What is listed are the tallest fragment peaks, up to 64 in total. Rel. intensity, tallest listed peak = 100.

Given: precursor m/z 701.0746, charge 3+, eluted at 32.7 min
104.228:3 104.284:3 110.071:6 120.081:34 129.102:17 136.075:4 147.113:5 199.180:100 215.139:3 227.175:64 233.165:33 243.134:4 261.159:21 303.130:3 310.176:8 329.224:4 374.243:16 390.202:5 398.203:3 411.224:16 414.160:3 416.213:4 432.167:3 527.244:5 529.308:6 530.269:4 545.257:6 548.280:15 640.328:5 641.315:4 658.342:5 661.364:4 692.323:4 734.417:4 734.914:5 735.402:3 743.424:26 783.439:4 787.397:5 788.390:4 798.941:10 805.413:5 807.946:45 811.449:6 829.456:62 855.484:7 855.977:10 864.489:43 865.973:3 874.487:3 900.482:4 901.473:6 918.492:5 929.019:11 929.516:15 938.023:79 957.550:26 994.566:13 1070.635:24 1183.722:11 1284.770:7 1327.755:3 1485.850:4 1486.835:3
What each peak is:
imm(H) 110.071
imm(F) 120.081
y1-18 129.102
imm(Y) 136.075
y1 147.113
a2 199.180
int(TL) 215.139
b2 227.175
int(LF-28) 233.165
int(LE) 243.134
int(LF) 261.159
int(SNT) 303.130
y2 310.176
b3 374.243
int(FLE) 390.202
y3 411.224
int(SNTL) 416.213
y4-18 530.269
y4 548.280
y5 661.364
y13-18^2+ 734.417
y13-17^2+ 734.914
y13^2+ 743.424
y14-18^2+ 798.941
y14^2+ 807.946
y7-18 811.449
y7 829.456
y15-18^2+ 855.484
y15-17^2+ 855.977
y15^2+ 864.489
b8-18 900.482
b8-17 901.473
b8 918.492
y16-18^2+ 929.019
y16-17^2+ 929.516
y16^2+ 938.023
y8 957.550
y17^2+ 994.566
y9 1070.635
y10 1183.722
y11 1284.770
y13 1485.850
ID: ILFLESNTLLKPAIHTYK
Probability correct: 99%
PTMs: none | Chemical formula: C100H161N23O26 | Precursor mass error: +1.7 ppm | Cleavages seen: 15 of 17 | Source protein: Transcriptional regulator, MarR family with acetyltransferase activity (Amuc_0834, B2UQD2) | Residues: 274-291 | Species: Akkermansia muciniphila

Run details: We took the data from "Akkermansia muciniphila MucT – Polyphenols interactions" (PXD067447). The sample was taken from Akkermansia muciniphila ATCC BAA-835. Digestion: trypsin. The instrument in this experiment was Orbitrap Exploris 480; ions were fragmented by HCD.